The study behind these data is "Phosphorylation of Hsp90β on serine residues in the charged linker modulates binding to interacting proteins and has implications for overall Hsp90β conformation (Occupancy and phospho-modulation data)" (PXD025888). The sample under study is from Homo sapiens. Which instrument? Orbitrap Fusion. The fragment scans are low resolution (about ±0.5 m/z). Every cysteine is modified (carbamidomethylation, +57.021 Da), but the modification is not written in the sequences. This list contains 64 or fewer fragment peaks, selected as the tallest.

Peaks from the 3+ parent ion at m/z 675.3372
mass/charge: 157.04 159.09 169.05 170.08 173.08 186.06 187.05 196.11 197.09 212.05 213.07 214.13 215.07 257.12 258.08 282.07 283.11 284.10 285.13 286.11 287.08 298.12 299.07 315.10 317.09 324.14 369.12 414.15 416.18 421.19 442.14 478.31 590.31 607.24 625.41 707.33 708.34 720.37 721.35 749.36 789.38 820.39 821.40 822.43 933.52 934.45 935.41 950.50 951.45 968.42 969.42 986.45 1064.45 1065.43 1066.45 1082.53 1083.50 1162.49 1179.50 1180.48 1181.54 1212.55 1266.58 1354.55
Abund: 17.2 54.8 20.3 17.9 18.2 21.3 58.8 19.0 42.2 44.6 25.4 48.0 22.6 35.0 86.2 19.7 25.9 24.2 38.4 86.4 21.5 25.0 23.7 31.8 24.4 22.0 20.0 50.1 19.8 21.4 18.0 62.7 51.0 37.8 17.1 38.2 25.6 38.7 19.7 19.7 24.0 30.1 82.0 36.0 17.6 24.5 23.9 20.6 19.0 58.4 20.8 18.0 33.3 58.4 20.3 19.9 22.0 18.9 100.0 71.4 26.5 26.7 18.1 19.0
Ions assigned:
- y2, 284.10
- y3, 421.19
- y4, 478.31
- y5, 607.24
- y6, 720.37
- y7, 821.40
- y8, 968.42
- y9, 1082.53
- y10, 1179.50
- y10 2+, 590.31
- y11, 1266.58
- y14 2+, 749.36
- b2, 286.11
- b3, 414.15
- y8-H2O, 950.50
- y10-NH3, 1162.49
- a2, 258.08
- Imm-W, 159.09
- y6 isotope, 721.35
- y7 isotope, 822.43
- y8 isotope, 969.42
- y10 isotope, 1180.48
Putative IDs:
* VWQLGSSSPNFTLEGHEK[Label:13C(6)15N(2)]: 99%
Modified residues: a heavy SILAC label on K18
Formula: C84[13C]6H134N22[15N]2O29
Calculated mass: 2022.9891 Da
Share of listed intensity explained: 47%
Bonds covered: 13 of 17
From protein: Coatomer subunit beta' (COPB2, P35606)
Location: 169-186
Taxon: Homo sapiens
Measured neutral mass: 2022.990 Da
Order taken from the database: V1-W2, G5-S7, E17-K18